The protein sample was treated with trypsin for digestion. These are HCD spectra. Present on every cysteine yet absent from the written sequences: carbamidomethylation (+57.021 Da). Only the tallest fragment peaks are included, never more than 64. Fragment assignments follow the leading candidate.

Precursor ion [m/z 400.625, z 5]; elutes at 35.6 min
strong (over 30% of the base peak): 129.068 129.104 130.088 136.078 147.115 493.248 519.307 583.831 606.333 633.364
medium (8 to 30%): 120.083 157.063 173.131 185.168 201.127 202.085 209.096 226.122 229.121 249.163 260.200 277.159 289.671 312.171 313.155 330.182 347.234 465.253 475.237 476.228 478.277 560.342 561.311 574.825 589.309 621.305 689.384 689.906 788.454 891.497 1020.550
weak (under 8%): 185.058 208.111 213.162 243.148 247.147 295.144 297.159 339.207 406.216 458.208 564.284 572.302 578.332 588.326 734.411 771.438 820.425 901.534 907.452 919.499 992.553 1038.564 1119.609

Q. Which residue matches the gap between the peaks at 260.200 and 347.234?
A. Gap 87.034: serine (S), residue mass 87.032.

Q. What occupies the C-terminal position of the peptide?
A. Lysine (K).

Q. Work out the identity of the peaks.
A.
F immonium	120.083
b2	129.068
y1-H2O	129.104
y1-NH3	130.088
Y immonium	136.078
y1	147.115
int. SL-CO	173.131
int. LV-CO	185.168
int. SL	201.127
int. SN	202.085
int. LV	213.162
int. VE	229.121
int. NK	243.148
int. YL-CO	249.163
y2	260.200
int. YL	277.159
int. SNK-H2O	312.171
int. SNK	330.182
y3	347.234
int. NKY	406.216
b13^3	465.253
y4	478.277
int. SNKY	493.248
y9^2	519.307
y10-H2O^2	574.825
y10^2	583.831
b6	621.305
y11^2	633.364
y12^2	689.906
y13^2	771.438

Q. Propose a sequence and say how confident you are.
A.
#1 GASNKYLVEFRAGKMSLK (0.99)